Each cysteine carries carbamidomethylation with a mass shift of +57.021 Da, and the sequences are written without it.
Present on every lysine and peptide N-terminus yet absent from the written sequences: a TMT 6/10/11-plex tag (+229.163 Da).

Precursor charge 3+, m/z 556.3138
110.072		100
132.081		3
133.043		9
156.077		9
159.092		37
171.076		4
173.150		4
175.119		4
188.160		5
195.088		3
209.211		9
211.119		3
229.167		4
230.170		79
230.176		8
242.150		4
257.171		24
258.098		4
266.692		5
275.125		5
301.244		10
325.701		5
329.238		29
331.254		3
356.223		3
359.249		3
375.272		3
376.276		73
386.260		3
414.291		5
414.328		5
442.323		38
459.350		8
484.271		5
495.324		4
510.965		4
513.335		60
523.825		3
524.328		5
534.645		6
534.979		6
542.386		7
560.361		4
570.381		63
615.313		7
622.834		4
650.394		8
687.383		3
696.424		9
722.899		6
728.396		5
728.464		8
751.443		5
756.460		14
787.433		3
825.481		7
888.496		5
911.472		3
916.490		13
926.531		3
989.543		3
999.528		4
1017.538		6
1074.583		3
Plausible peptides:
- VIQWCTHHK (confidence 99%)
Molecular formula: C70[13C]8H121N19[15N]2O17S
Precursor error: +1.0 ppm
Intensity explained: 78%
Bond coverage: 8 of 8
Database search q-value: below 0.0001
Taxon: Homo sapiens
Observed mass: 1665.920 Da
Peaks accounted for:
110.072 immonium H
133.043 immonium C(cam)
159.092 immonium W
230.170 tag ion
242.150 int(IQ)
257.171 y2²⁺
275.125 int(HH)
301.244 a1
325.701 y3²⁺
329.238 b1
359.249 y1-NH3
376.276 y1
414.328 a2
442.323 b2
495.324 y2-H2O
513.335 y2
542.386 a3
570.381 b3
650.394 y3
728.464 a4
751.443 y4
756.460 b4
888.496 a5
911.472 y5
916.490 b5
989.543 a6
999.528 b6-H2O
1017.538 b6

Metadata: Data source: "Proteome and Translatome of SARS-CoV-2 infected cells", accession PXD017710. This one is from Homo sapiens. The digesting enzyme was trypsin. MS2 spectra: HCD, acquired on Q Exactive HF.